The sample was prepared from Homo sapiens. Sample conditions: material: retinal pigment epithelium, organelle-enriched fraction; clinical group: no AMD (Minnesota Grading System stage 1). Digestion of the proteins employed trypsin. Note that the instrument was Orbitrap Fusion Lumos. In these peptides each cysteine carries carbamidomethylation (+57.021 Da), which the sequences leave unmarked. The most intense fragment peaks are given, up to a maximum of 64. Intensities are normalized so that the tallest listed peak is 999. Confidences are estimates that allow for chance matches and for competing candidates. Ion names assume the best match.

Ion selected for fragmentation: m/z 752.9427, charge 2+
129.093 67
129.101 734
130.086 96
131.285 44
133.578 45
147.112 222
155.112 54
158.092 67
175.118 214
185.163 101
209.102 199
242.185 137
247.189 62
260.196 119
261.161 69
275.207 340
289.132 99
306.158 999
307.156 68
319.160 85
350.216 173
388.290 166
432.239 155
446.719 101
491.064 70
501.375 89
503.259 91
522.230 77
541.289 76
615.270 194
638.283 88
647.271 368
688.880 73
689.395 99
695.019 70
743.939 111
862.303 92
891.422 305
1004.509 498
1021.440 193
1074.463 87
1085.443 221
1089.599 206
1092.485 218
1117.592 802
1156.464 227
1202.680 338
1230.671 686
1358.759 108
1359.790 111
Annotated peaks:
y_1	147.112
y_2	275.207
y_3	388.290
y_4	501.375
b_4	522.230
b_7	891.422
b_8	1004.509
b_9	1117.592
b_10	1230.671
b_11	1358.759
y_1-H2O	129.101
y_1-NH3	130.086
a_9	1089.599
a_10	1202.680
precursor-H2O++	743.939
Suggested sequence: SYRDQQLLLLKK
ID confidence: very high
Theoretical neutral mass: 1503.8773 Da; Precursor error: -4.3 ppm; Intensity explained: 48%; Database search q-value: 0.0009; Protein match: Acyl-CoA:lysophosphatidylglycerol acyltransferase 1 (LPGAT1, Q92604); Position in protein: 154-165; Species: Homo sapiens; Measured neutral mass: 1503.871 Da; Stretches of unproven order: S1-D4, Q5-L7
Probable co-eluting peptide: IVHAFDM[+15.9949]EDLGDK, charge 2, m/z 753.35; its peaks: y_3 319.160, b_3 350.216, y_4 432.239, y_9 1085.443